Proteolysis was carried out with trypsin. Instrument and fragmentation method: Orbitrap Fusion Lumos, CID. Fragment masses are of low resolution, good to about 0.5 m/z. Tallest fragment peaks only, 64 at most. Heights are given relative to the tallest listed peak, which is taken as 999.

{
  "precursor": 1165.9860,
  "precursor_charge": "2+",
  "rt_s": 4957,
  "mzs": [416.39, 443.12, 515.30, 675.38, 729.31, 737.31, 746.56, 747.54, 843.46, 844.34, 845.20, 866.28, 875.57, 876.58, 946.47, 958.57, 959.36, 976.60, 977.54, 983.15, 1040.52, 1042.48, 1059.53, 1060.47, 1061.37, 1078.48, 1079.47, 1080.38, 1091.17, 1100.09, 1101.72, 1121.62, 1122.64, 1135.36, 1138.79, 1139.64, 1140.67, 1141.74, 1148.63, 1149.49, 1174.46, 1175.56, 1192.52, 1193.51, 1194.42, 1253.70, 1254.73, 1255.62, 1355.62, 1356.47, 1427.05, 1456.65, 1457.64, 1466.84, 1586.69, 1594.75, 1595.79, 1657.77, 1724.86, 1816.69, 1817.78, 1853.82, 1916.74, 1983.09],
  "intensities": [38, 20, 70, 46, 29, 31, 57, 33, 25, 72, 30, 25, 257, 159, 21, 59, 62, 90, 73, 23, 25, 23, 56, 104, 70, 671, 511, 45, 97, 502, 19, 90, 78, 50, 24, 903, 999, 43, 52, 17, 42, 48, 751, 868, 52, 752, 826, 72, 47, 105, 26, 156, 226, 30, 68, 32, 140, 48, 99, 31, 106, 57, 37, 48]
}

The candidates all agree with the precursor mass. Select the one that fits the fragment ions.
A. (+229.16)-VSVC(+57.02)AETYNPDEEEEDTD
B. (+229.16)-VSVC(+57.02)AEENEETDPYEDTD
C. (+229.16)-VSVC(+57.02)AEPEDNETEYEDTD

Answer: A
The b and y ion matches total 16 for A, 7 for B and 8 for C.

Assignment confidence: confident, 99%
Peak assignments: b2 (416.39), b3 (515.30), b4 (675.38), y6 (737.31), b5 (746.56), b5+i (747.54), y7 (866.28), b6 (875.57), b6+i (876.58), b7-H2O (958.57), b7 (976.60), y9-H2O (1060.47), y9-H2O+i (1061.37), y9 (1078.48), y9+i (1079.47), b8-H2O (1121.62), b8 (1139.64), y10-H2O (1174.46), y10-NH3 (1175.56), y10 (1192.52), b9 (1253.70), y11 (1355.62), y12 (1456.65), b12 (1594.75), y15 (1816.69)